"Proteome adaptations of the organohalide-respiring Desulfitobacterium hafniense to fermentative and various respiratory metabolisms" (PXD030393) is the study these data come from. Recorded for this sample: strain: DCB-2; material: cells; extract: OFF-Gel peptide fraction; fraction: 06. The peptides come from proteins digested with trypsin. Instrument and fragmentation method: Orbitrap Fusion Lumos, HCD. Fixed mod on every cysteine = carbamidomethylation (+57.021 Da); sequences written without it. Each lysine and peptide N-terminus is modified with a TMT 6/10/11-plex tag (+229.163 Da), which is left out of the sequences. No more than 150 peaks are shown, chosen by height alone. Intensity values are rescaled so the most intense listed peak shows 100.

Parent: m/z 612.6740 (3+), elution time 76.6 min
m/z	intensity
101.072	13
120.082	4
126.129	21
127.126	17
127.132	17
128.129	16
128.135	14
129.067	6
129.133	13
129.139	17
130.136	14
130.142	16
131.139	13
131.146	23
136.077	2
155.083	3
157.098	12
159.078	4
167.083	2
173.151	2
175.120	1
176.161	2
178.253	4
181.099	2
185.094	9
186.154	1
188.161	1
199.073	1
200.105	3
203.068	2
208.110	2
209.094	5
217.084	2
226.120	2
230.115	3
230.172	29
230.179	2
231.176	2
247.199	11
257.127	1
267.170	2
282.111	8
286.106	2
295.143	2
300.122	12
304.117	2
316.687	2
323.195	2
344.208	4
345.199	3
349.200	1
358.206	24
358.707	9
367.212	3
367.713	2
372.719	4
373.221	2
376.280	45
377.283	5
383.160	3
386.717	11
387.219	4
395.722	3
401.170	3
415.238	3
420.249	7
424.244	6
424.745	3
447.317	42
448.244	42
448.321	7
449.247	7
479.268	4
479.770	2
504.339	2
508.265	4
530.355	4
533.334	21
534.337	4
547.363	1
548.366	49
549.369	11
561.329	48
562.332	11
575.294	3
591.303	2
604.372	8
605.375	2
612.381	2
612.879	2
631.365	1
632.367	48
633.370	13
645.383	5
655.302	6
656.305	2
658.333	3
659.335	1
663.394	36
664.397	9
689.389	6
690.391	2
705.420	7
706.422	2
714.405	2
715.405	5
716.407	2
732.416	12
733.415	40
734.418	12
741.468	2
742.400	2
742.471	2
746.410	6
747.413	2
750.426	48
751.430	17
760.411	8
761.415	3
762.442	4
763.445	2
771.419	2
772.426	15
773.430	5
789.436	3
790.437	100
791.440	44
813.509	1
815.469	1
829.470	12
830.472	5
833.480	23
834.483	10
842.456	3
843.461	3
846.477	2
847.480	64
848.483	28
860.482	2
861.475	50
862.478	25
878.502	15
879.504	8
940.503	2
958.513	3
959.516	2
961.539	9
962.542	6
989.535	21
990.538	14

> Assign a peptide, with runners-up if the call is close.
1. W[+31.9898]LATGAQPSDTAK [fairly confident, 90%]

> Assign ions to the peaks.
790.437 [b5], 847.480 [y6], 861.475 [b6], 548.366 [y3], 632.367 [b3], 750.426 [y5], 561.329 [b2], 376.280 [y1], 791.440 [b5 iso1], 448.244 [b1], 447.317 [y2], 733.415 [b4], 663.394 [y4], 230.172 [whole tag], 848.483 [y6 iso1], 862.478 [b6 iso1], 131.146 [tag reporter], 833.480 [a6], 533.334 [a2], 989.535 [b7], 126.129 [tag reporter], 127.132 [tag reporter], 129.139 [tag reporter], 127.126 [tag reporter], 751.430 [y5 iso1], 128.129 [tag reporter], 130.142 [tag reporter], 772.426 [b5-H2O], 128.135 [tag reporter], 130.136 [tag reporter], 990.538 [b7 iso1], 129.133 [tag reporter], 101.072 [imm(Q)], 633.370 [b3 iso1], 131.139 [tag reporter], 732.416 [y5-H2O], 157.098 [int(PS-CO)], 300.122 [int(PSD)], 734.418 [b4 iso1], 829.470 [y6-H2O], 562.332 [b2 iso1], 549.369 [y3 iso1], 834.483 [a6 iso1], 664.397 [y4 iso1], 185.094 [int(PS)], 961.539 [a7], 604.372 [a3], 282.111 [int(PSD-H2O)], 420.249 [a1], 705.420 [a4], 448.321 [y2 iso1], 449.247 [b1 iso1], 424.244 [y6^2], 962.542 [a7 iso1], 129.067 [int(GA)], 773.430 [b5-H2O iso1], 715.405 [b4-H2O], 377.283 [y1 iso1], 645.383 [y4-H2O], 830.472 [y6-H2O iso1], 762.442 [a5], 159.078 [int(TG)], 534.337 [a2 iso1], 479.268 [y7-H2O^2], 530.355 [y3-H2O], 958.513 [y7-NH3], 424.745 [y6^2 iso1], 401.170 [int(PSDT)], 200.105 [int(AQ)], 415.238 [y6-H2O^2], 230.115 [int(ATG)], 286.106 [int(SDT-H2O)], 959.516 [y7-NH3 iso1], 304.117 [int(SDT)], 479.770 [y7-H2O^2 iso1], 203.068 [int(SD)], 167.083 [int(PS-H2O)], 217.084 [int(DT)], 716.407 [b4-H2O iso1], 605.375 [a3 iso1], 763.445 [a5 iso1], 231.176 [whole tag iso1], 323.195 [y4-H2O^2], 706.422 [a4 iso1], 226.120 [int(QP)], 257.127 [int(GAQ)], 199.073 [int(DT-H2O)]

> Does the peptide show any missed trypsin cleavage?
Missed cleavages: none.

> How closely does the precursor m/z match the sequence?
m/z calculated: 612.6683. Resulting error: +9.3 ppm.

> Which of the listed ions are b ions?
b1, b2, b3, b4, b5, b6 and b7.

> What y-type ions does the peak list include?
y1, y2, y3, y4, y5 and y6.